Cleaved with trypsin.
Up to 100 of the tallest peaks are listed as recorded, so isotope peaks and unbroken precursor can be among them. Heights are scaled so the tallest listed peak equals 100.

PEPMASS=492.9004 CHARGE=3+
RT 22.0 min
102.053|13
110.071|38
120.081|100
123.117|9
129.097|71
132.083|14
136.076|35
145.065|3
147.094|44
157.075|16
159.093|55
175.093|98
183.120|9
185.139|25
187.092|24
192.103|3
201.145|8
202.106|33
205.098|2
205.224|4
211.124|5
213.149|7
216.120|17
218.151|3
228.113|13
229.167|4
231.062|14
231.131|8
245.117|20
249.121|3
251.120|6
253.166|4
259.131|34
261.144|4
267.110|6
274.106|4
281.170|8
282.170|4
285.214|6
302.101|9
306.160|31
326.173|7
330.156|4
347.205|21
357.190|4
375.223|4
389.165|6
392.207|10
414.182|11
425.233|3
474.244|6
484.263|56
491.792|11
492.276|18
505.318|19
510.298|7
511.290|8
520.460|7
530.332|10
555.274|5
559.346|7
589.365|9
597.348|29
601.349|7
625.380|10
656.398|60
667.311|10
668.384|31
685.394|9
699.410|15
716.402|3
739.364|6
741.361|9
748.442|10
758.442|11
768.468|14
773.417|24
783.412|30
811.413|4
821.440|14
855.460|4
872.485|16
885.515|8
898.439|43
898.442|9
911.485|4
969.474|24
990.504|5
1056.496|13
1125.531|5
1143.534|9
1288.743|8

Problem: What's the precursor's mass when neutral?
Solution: By the relation M = (m/z − 1.00728) × 3, M is 1475.679 Da.

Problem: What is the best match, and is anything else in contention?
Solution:
* FWSSADDALHTAR, 99%

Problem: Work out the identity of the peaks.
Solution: 110.071 imm H | 120.081 imm F | 159.093 imm W | 274.106 int. SAD | 302.101 int. ADD | 306.160 a2 | 347.205 y3 | 392.207 y7^2+ | 484.263 y4 | 597.348 y5 | 668.384 y6 | 783.412 y7 | 898.439 y8 | 969.474 y9 | 1056.496 y10 | 1125.531 y11-18 | 1143.534 y11

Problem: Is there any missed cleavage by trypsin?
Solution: None present.